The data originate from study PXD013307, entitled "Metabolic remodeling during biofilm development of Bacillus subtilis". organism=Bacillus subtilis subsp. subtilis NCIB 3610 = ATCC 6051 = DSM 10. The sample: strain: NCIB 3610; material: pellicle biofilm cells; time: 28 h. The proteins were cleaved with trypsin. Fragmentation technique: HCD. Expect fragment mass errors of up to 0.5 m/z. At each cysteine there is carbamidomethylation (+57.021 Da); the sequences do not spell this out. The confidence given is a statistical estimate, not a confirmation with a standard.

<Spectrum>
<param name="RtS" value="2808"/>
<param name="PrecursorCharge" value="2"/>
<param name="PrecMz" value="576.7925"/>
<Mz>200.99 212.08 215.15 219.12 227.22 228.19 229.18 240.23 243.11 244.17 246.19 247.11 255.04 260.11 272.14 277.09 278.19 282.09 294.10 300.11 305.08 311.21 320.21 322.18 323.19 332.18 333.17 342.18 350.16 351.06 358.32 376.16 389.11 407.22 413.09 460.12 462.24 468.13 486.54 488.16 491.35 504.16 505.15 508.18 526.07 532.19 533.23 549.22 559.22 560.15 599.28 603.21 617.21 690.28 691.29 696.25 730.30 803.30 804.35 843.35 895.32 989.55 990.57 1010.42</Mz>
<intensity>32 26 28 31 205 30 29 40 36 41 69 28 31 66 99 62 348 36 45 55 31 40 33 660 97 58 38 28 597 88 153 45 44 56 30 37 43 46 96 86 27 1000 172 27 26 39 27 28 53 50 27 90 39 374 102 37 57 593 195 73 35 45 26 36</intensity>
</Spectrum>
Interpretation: YWISVPEMK
Posterior probability: 99%
Monoisotopic mass: 1151.5685 Da
Precursor error: +1.7 ppm
Bond coverage: 7 of 8
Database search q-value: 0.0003
Residues the ladder does not order: M8-K9
Peak annotations:
  504.16 y4
  322.18 a2
  350.16 b2
  803.30 y7
  690.28 y6
  278.19 y2
  804.35 y7 13C
  505.15 y4 13C
  691.29 y6 13C
  603.21 y5
  351.06 b2 13C
  260.11 y2-H2O
  332.18 b2-H2O
  407.22 y3
  989.55 y8
  389.11 y3-H2O
  532.19 b4-H2O
  990.57 y8 13C